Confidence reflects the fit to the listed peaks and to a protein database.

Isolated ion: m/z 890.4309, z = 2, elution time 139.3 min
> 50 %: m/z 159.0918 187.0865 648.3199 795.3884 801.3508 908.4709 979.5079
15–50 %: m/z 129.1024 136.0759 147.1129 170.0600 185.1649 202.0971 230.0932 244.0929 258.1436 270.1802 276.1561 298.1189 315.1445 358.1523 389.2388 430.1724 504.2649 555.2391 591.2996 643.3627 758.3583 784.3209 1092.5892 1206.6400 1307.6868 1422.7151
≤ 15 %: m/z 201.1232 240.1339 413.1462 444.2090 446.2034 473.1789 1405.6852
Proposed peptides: {"[Carbamyl]-WQDTNLALFGSDIEK": "moderate, 70%", "something unlisted": "very low, 30%"}
Peaks accounted for: {"y7": 795.3884, "y6": 648.3199, "y9": 979.5079, "y8": 908.4709, "immonium W": 159.0918, "b6": 801.3508, "y13": 1422.7151, "b1": 230.0932, "y1-H2O": 129.1024, "y11": 1206.6400, "y10": 1092.5892, "y2-H2O": 258.1436, "y2": 276.1561, "b2": 358.1523, "y12": 1307.6868, "y3": 389.2388, "y1": 147.1129, "y5": 591.2996, "internal QD": 244.0929, "y4": 504.2649, "b6-NH3": 784.3209, "a1": 202.0971, "y13-NH3": 1405.6852, "b3": 473.1789, "internal DTNL": 444.2090}

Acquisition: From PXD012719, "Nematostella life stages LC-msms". The sample material stems from Nematostella vectensis. Proteins were cut into peptides with trypsin. Instrument: Q Exactive (fragmentation by HCD).